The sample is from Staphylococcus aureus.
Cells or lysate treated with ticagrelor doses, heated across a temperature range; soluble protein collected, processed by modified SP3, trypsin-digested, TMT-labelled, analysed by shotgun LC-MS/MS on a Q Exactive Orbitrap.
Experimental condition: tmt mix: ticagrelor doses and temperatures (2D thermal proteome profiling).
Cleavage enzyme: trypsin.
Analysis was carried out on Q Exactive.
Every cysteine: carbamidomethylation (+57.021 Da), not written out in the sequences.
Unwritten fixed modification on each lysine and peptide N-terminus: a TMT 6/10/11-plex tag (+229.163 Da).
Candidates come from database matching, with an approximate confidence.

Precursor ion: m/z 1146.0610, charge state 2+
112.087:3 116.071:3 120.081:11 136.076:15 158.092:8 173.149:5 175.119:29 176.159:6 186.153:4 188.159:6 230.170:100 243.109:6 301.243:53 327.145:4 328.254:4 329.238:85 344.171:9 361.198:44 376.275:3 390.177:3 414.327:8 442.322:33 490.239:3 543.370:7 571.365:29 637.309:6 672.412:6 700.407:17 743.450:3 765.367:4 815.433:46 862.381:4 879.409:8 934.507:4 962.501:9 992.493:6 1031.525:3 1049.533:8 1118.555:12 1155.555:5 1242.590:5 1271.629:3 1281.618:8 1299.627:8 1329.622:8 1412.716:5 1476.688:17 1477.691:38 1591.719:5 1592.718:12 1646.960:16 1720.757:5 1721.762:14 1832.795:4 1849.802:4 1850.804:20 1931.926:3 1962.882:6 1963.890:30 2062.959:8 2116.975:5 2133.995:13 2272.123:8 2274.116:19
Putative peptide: VIEEDFSSYINQFEWR (prob. 0.99)
Chemical formula: C103[13C]4H152N23[15N]O32; Explained intensity: 74%; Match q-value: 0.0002; Organism: Staphylococcus aureus; Residues the ladder does not order: none
Marked peaks: 230.170 tag ion, 329.238 b1+, 301.243 a1+, 815.433 b5+, 361.198 y2+, 442.322 b2+, 175.119 y1+, 571.365 b3+, 1476.688 y11+, 700.407 b4+, 136.076 Y immonium, 1118.555 b8-H2O+, 120.081 F immonium, 344.171 y2-NH3+, 962.501 b6+, 879.409 y6+, 414.327 a2+, 1329.622 y10+, 1049.533 b7+, 1281.618 b9-H2O+, 158.092 y1-NH3+, 1299.627 b9+, 543.370 a3+, 243.109 int(NQ), 637.309 y4+, 1962.882 y15+, 992.493 y7+, 672.412 a4+, 1412.716 b10+, 1242.590 y9+, 1155.555 y8+, 1591.719 y12+, 1720.757 y13+, 1849.802 y14+, 862.381 y6-NH3+, 765.367 y5+, 934.507 a6+, 490.239 y3+, 1271.629 a9+, 390.177 int(NQF), 112.087 R-NH3 immonium, 1031.525 b7-H2O+